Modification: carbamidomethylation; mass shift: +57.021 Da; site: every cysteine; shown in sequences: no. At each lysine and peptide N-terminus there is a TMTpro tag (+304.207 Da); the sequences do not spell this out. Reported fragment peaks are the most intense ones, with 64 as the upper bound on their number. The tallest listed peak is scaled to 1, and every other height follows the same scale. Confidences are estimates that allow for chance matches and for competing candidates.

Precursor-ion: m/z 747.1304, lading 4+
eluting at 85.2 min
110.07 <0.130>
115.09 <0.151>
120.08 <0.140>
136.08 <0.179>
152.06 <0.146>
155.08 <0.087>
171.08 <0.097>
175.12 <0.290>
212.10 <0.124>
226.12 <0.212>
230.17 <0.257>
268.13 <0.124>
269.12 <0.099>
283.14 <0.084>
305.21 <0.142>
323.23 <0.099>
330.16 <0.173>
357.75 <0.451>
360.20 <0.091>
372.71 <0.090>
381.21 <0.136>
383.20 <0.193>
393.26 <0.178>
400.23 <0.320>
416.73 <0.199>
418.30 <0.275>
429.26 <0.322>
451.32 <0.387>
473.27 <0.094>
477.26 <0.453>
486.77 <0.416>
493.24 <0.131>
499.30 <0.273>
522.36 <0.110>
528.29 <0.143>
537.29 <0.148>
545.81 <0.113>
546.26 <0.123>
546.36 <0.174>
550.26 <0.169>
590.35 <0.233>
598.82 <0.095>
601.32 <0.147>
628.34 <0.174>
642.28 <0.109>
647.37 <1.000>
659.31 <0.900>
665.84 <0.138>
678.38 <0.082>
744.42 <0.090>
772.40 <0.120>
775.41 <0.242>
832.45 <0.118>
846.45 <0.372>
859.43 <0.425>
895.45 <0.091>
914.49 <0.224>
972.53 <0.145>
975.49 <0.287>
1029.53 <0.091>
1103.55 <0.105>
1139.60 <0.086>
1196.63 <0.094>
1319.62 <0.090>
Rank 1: GDIGPP[Oxidation]GPQGPP[Oxidation]GPQGPNGLSIP[Oxidation]GEQGR
ID confidence: tentative, 60%
Precursor neutral mass: 2984.492 Da
Annotated peaks: 175.12 [y1 +R]; 360.20 [y3 +QG]; 546.26 [y5 +GE]; 659.31 [y6 +P[Oxidation]]; 330.16 [y6++]; 772.40 [y7 +I]; 859.43 [y8 +S]; 1029.53 [y10 +GL]; 895.45 [y18++]; 477.26 [b2 +GD]; 590.35 [b3 +I]; 647.37 [b4 +G]; 744.42 [b5 +P]; 914.49 [b7 +P[Oxidation]G]; 1139.60 [b9 +PQ]; 1196.63 [b10 +G]; 642.28 [y6-NH3]; 268.13 [GPP[Oxidation] internal]; 269.12 [GPN internal]; 283.14 [GPQ internal]; 493.24 [PP[Oxidation]GPQ internal]; 550.26 [PP[Oxidation]GPQG internal]; 305.21 [tag ion]

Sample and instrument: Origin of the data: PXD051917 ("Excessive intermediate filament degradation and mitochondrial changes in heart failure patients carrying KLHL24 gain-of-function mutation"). Source species: Homo sapiens. The digestion used trypsin. Acquisition details: instrument Orbitrap Exploris 480, fragmentation HCD.